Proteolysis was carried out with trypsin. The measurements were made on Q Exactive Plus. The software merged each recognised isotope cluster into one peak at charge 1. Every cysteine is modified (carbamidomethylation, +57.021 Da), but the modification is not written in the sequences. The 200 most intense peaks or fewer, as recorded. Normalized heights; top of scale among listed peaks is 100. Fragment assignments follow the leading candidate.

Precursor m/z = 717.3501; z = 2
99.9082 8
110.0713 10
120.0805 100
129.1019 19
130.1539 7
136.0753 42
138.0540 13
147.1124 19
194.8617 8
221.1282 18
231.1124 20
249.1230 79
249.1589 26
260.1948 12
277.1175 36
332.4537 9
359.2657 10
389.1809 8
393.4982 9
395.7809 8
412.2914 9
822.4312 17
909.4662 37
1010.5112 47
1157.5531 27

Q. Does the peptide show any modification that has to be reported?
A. No modification to report.

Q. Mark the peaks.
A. 147.1124 [y1 +K] | 260.1948 [y2 +L] | 359.2657 [y3 +V] | 822.4312 [y7] | 909.4662 [y8 +S] | 1010.5112 [y9 +T] | 277.1175 [b2 +EF] | 129.1019 [y1-H2O] | 249.1230 [a2] | 120.0805 [imm(F)] | 136.0753 [imm(Y)]

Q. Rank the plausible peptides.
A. EFFTSADNYVLK
Est. probability: 99%
Runners-up: none in contention